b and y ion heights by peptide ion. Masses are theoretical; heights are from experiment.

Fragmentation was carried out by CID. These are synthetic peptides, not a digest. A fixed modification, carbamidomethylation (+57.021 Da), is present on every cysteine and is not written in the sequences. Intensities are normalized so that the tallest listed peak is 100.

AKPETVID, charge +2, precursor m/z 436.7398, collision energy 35
  mz[134.045] = 18 <y1>
  mz[200.139] = 41 <b2>
  mz[213.621] = 2 <b4^2+>
  mz[247.129] = 35 <y2>
  mz[313.679] = 3 <b6^2+>
  mz[346.197] = 3 <y3>
  mz[370.221] = 55 <b7^2+>
  mz[426.235] = 8 <b4>
  mz[447.245] = 4 <y4>
  mz[527.282] = 4 <b5>
  mz[626.351] = 69 <b6>
  mz[673.340] = 98 <y6>
  mz[739.435] = 100 <b7>

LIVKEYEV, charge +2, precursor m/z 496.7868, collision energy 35
  mz[227.175] = 36 <b2>
  mz[227.673] = 4 <b4^2+>
  mz[247.129] = 3 <y2>
  mz[326.244] = 5 <b3>
  mz[373.726] = 2 <b6^2+>
  mz[410.192] = 3 <y3>
  mz[438.247] = 30 <b7^2+>
  mz[440.245] = 1 <y7^2+>
  mz[454.339] = 3 <b4>
  mz[539.235] = 1 <y4>
  mz[583.381] = 2 <b5>
  mz[667.330] = 11 <y5>
  mz[746.445] = 9 <b6>
  mz[766.398] = 100 <y6>
  mz[875.487] = 54 <b7>
  mz[879.482] = 2 <y7>

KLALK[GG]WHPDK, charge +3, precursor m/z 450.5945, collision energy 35
  mz[147.113] = 7 <y1>
  mz[157.115] = 1 <b3^2+>
  mz[242.186] = 2 <b2>
  mz[248.629] = 5 <y4^2+>
  mz[262.140] = 5 <y2>
  mz[313.223] = 2 <b3>
  mz[341.669] = 5 <y5^2+>
  mz[359.193] = 46 <y3>
  mz[426.307] = 16 <b4>
  mz[427.766] = 5 <b6^2+>
  mz[462.738] = 6 <y6^2+>
  mz[496.251] = 41 <y4>
  mz[519.280] = 17 <y7^2+>
  mz[544.822] = 7 <b8^2+>
  mz[554.799] = 63 <y8^2+>
  mz[602.335] = 33 <b9^2+>
  mz[611.341] = 100 <y9^2+>
  mz[668.445] = 2 <b5>
  mz[682.331] = 9 <y5>
  mz[854.525] = 1 <b6>
  mz[924.469] = 2 <y6>

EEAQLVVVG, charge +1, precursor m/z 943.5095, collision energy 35
  mz[330.130] = 1 <b3>
  mz[571.272] = 4 <b5>
  mz[670.341] = 28 <b6>
  mz[769.409] = 66 <b7>
  mz[868.477] = 100 <b8>

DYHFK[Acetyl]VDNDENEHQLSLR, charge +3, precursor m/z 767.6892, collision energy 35
  mz[288.203] = 4 <y2>
  mz[367.169] = 3 <b5^2+>
  mz[375.235] = 15 <y3>
  mz[377.222] = 9 <y6^2+>
  mz[416.156] = 24 <b3>
  mz[416.703] = 5 <b6^2+>
  mz[441.743] = 1 <y7^2+>
  mz[474.217] = 3 <b7^2+>
  mz[488.319] = 18 <y4>
  mz[498.765] = 12 <y8^2+>
  mz[531.238] = 3 <b8^2+>
  mz[563.225] = 23 <b4>
  mz[588.751] = 5 <b9^2+>
  mz[616.378] = 28 <y5>
  mz[620.799] = 8 <y10^2+>
  mz[653.273] = 9 <b10^2+>
  mz[677.821] = 36 <y11^2+>
  mz[710.294] = 3 <b11^2+>
  mz[733.330] = 26 <b5>
  mz[735.334] = 47 <y12^2+>
  mz[753.437] = 23 <y6>
  mz[784.869] = 28 <y13^2+>
  mz[832.399] = 15 <b6>
  mz[843.345] = 9 <b13^2+>
  mz[869.921] = 56 <y14^2+>
  mz[882.479] = 9 <y7>
  mz[907.374] = 14 <b14^2+>
  mz[943.456] = 100 <y15^2+>
  mz[947.426] = 15 <b7>
  mz[963.916] = 8 <b15^2+>
  mz[996.522] = 15 <y8>
  mz[1007.432] = 3 <b16^2+>
  mz[1011.985] = 9 <y16^2+>
  mz[1061.469] = 4 <b8>
  mz[1063.974] = 4 <b17^2+>
  mz[1125.565] = 5 <y9>
  mz[1176.496] = 13 <b9>
  mz[1240.592] = 3 <y10>
  mz[1305.538] = 4 <b10>
  mz[1354.635] = 3 <y11>
  mz[1419.581] = 1 <b11>
  mz[1469.661] = 3 <y12>
  mz[1548.624] = 4 <b12>
  mz[1568.730] = 1 <y13>

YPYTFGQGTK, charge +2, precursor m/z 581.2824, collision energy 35
  mz[261.123] = 13 <b2>
  mz[305.182] = 3 <y3>
  mz[424.187] = 7 <b3>
  mz[433.241] = 2 <y4>
  mz[451.224] = 13 <y8^2+>
  mz[490.262] = 27 <y5>
  mz[499.751] = 100 <y9^2+>
  mz[525.234] = 6 <b4>
  mz[637.330] = 30 <y6>
  mz[672.303] = 2 <b5>
  mz[738.378] = 41 <y7>
  mz[857.383] = 2 <b7>
  mz[901.441] = 58 <y8>
  mz[998.494] = 12 <y9>
  mz[1015.452] = 2 <b9>

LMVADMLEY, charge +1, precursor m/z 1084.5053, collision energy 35
  mz[530.264] = 6 <b5>
  mz[555.248] = 2 <y4>
  mz[661.305] = 7 <b6>
  mz[670.275] = 2 <y5>
  mz[774.389] = 14 <b7>
  mz[840.381] = 3 <y7>
  mz[903.431] = 100 <b8>

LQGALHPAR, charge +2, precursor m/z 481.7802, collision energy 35
  mz[175.119] = 26 <y1>
  mz[240.638] = 2 <y4^2+>
  mz[242.150] = 24 <b2>
  mz[246.156] = 7 <y2>
  mz[299.171] = 13 <b3>
  mz[310.679] = 7 <b6^2+>
  mz[332.698] = 13 <y6^2+>
  mz[343.209] = 48 <y3>
  mz[359.206] = 9 <b7^2+>
  mz[361.209] = 24 <y7^2+>
  mz[370.208] = 13 <b4>
  mz[394.724] = 15 <b8^2+>
  mz[425.238] = 57 <y8^2+>
  mz[593.352] = 28 <y5>
  mz[620.352] = 33 <b6>
  mz[664.389] = 7 <y6>
  mz[717.404] = 9 <b7>
  mz[721.410] = 100 <y7>
  mz[788.441] = 20 <b8>
  mz[849.469] = 4 <y8>

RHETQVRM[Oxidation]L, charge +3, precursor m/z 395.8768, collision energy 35
  mz[132.102] = 5 <y1>
  mz[147.587] = 14 <b2^2+>
  mz[212.109] = 73 <b3^2+>
  mz[262.632] = 95 <b4^2+>
  mz[279.137] = 9 <y2>
  mz[294.167] = 59 <b2>
  mz[326.662] = 100 <b5^2+>
  mz[331.686] = 18 <y5^2+>
  mz[376.196] = 41 <b6^2+>
  mz[382.210] = 36 <y6^2+>
  mz[423.210] = 32 <b3>
  mz[435.238] = 45 <y3>
  mz[446.731] = 9 <y7^2+>
  mz[454.246] = 18 <b7^2+>
  mz[524.258] = 23 <b4>
  mz[527.764] = 64 <b8^2+>
  mz[534.307] = 82 <y4>
  mz[652.316] = 14 <b5>
  mz[662.365] = 55 <y5>
  mz[763.413] = 9 <y6>

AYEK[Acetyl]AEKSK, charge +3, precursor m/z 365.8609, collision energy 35
  mz[147.113] = 1 <y1>
  mz[234.145] = 1 <y2>
  mz[235.108] = 12 <b2>
  mz[281.663] = 2 <y5^2+>
  mz[431.237] = 100 <y7^2+>
  mz[475.235] = 2 <b8^2+>
  mz[491.282] = 3 <y4>
  mz[512.769] = 39 <y8^2+>
  mz[562.320] = 2 <y5>

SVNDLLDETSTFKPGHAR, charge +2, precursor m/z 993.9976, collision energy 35
  mz[383.215] = 3 <y3>
  mz[416.178] = 4 <b4>
  mz[440.236] = 4 <y4>
  mz[500.770] = 2 <y9^2+>
  mz[529.262] = 3 <b5>
  mz[537.289] = 100 <y5>
  mz[551.294] = 1 <y10^2+>
  mz[615.815] = 1 <y11^2+>
  mz[642.346] = 4 <b6>
  mz[665.384] = 36 <y6>
  mz[673.328] = 2 <y12^2+>
  mz[729.870] = 6 <y13^2+>
  mz[757.373] = 7 <b7>
  mz[786.412] = 45 <y14^2+>
  mz[812.453] = 20 <y7>
  mz[843.926] = 8 <y15^2+>
  mz[871.423] = 1 <b16^2+>
  mz[886.415] = 12 <b8>
  mz[900.947] = 18 <y16^2+>
  mz[906.942] = 2 <b17^2+>
  mz[913.500] = 19 <y8>
  mz[950.482] = 2 <y17^2+>
  mz[987.463] = 3 <b9>
  mz[1000.532] = 19 <y9>
  mz[1074.495] = 3 <b10>
  mz[1101.580] = 40 <y10>
  mz[1175.543] = 1 <b11>
  mz[1230.623] = 52 <y11>
  mz[1322.611] = 6 <b12>
  mz[1345.650] = 49 <y12>
  mz[1450.706] = 3 <b13>
  mz[1458.734] = 22 <y13>
  mz[1547.759] = 2 <b14>
  mz[1571.818] = 3 <y14>
  mz[1741.839] = 5 <b16>
  mz[1812.876] = 8 <b17>

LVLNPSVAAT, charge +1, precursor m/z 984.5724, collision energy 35
  mz[440.287] = 4 <b4>
  mz[448.240] = 2 <y5>
  mz[537.340] = 4 <b5>
  mz[545.293] = 50 <y6>
  mz[624.372] = 13 <b6>
  mz[659.336] = 18 <y7>
  mz[723.440] = 68 <b7>
  mz[772.420] = 11 <y8>
  mz[794.477] = 43 <b8>
  mz[865.514] = 100 <b9>

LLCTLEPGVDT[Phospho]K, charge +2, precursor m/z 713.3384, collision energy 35
  mz[227.175] = 3 <b2>
  mz[328.127] = 4 <y2>
  mz[387.206] = 7 <b3>
  mz[443.154] = 6 <y3>
  mz[469.715] = 3 <y8^2+>
  mz[488.254] = 9 <b4>
  mz[542.222] = 4 <y4>
  mz[599.244] = 11 <y5>
  mz[600.254] = 52 <y10^2+>
  mz[601.338] = 18 <b5>
  mz[656.796] = 10 <y11^2+>
  mz[696.296] = 100 <y6>
  mz[730.380] = 14 <b6>
  mz[825.339] = 26 <y7>
  mz[827.433] = 1 <b7>
  mz[884.455] = 2 <b8>
  mz[938.423] = 12 <y8>
  mz[983.523] = 5 <b9>
  mz[1039.471] = 14 <y9>
  mz[1098.550] = 5 <b10>
  mz[1199.501] = 7 <y10>